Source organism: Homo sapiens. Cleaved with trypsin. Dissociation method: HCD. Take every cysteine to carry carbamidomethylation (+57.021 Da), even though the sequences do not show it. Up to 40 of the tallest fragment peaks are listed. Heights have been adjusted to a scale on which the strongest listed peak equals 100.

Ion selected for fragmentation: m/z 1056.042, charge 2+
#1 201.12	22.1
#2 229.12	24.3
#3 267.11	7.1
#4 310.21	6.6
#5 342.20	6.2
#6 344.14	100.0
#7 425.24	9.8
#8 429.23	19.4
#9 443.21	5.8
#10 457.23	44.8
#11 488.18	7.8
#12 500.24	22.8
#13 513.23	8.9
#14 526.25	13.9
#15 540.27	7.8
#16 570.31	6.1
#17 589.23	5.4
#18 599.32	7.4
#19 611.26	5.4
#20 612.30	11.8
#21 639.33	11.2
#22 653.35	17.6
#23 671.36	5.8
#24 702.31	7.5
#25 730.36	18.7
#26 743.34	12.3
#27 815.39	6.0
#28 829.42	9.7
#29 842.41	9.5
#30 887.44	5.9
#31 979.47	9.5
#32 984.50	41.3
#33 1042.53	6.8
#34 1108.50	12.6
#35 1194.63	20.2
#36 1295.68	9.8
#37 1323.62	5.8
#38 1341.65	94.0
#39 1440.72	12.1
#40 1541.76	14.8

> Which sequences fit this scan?
DLDIITVPSDNVVMVHESK
Match probability: 99%

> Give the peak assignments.
mz,ion
201.12,a2
229.12,b2
267.11,int. HE
342.20,int. LDI
344.14,b3
429.23,a4
457.23,b4
500.24,y4
513.23,int. PSDNV
570.31,b5
599.32,y5
612.30,int. PSDNVV
653.35,b6-H2O
671.36,b6
730.36,y6
829.42,y7
1042.53,y9
1341.65,y12
1440.72,y13
1541.76,y14

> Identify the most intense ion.
m/z 344.14 is identified as b3, representing the first 3 residues (DLD), charge 1+.

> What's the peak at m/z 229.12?
The ion b2 gives the peak at m/z 229.12; it corresponds to the first 2 residues (DL), charge 1+.

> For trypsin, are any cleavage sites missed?
Zero missed sites.

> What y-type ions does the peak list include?
y4, y5, y6, y7, y9, y12, y13 and y14.